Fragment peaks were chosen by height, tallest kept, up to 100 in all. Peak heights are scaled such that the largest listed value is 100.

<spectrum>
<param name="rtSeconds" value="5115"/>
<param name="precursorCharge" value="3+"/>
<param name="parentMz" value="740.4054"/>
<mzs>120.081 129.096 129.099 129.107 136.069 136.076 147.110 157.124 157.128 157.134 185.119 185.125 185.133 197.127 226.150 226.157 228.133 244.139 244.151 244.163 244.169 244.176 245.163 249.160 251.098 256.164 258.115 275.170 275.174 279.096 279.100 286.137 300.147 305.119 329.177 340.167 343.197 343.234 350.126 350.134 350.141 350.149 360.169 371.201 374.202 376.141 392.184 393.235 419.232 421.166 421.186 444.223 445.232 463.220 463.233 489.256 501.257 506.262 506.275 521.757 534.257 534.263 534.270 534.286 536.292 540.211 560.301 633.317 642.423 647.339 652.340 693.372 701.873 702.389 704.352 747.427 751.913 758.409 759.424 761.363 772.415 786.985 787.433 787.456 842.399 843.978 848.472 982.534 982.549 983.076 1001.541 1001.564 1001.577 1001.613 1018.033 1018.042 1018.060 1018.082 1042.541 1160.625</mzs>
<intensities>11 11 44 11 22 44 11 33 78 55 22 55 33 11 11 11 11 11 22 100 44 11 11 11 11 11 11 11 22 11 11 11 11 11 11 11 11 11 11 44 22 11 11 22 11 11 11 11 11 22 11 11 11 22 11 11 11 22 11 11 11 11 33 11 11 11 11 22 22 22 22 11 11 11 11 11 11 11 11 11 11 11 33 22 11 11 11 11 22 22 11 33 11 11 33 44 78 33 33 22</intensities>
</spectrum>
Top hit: ALADYLAVGTDKPFDISVVPK [very strong]
Modified residues: none
Calculated mass: 2218.1885 Da
Mass error: +2.6 ppm
Intensity explained: 27%
Protein match: Coatomer subunit gamma (CHLRE_06g310750v5, A0A2K3DRN1)
Organism: Chlamydomonas reinhardtii
Observed mass: 2218.194 Da
Residues the ladder does not order: A1-L2, D4-Y5, A7-V8, G9-K12, P13-D15, I16-V18
Fragment assignments: y1 147.11, y2 244.16, y3 343.23, y6 642.42, y9 1001.56, y13^2 701.87, y18^2 982.53, y19^2 1018.04, b3 256.16, b5 534.26, b6 647.34, y13-NH3^2 693.37, a2 157.13, a5 506.26, internal AVG 228.13, internal ADY 350.13, internal DYL 392.18, internal LADY 463.22, imm. F 120.08, imm. Y 136.08

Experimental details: The sample under study is from Chlamydomonas reinhardtii. Phosphoproteomics of Chlamydomonas reinhardtii wild type and phototropin mutant cells to find kinases in the phototropin signaling pathway. Cells were dark acclimated and then exposed to blue light. Protein cleavage by trypsin. Source instrument: TripleTOF 5600.